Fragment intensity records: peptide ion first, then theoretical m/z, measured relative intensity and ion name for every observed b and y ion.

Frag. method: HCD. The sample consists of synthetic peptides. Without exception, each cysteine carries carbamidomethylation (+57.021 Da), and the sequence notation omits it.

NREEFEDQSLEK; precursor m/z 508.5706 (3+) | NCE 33
147.1128 17 y1
265.1219 4 b4²⁺
271.1513 8 b2
276.1554 16 y2
389.2395 10 y3
400.1939 13 b3
476.2715 26 y4
529.2365 100 b4
604.3301 13 y5
676.3049 43 b5
719.3570 37 y6
805.3475 10 b6
848.3996 13 y7
995.4680 2 y8

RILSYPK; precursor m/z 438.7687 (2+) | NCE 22
147.1128 5 y1
244.1656 64 y2
365.7159 3 b6²⁺
383.2765 3 b3
407.2289 3 y3
470.3085 9 b4
494.2609 1 y4
633.3719 100 b5
720.4291 2 y6

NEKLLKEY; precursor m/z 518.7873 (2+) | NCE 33
182.0812 100 y1
244.0928 35 b2
311.1237 10 y2
372.1878 19 b3
397.2445 19 y6²⁺
428.2504 43 b7²⁺
439.2187 63 y3
461.7658 20 y7²⁺
485.2718 57 b4
552.3028 42 y4
598.3559 52 b5
665.3868 41 y5
726.4509 9 b6
793.4818 60 y6
855.4935 32 b7
922.5244 12 y7

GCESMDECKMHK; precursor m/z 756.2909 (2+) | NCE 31
147.1128 18 y1
218.0594 100 b2
284.1717 36 y2
347.1020 29 b3
415.2122 26 y3
434.1340 14 b4
539.7275 8 y8²⁺
543.3072 13 y4
583.2436 39 y9²⁺
647.7649 30 y10²⁺
680.2014 8 b6
683.2382 21 b11²⁺
703.3378 24 y5
727.7802 22 y11²⁺
809.2440 7 b7
832.3804 39 y6
947.4073 66 y7
1078.4479 43 y8
1097.3696 6 b9
1165.4799 70 y9
1228.4102 21 b10
1294.5225 49 y10
1365.4690 12 b11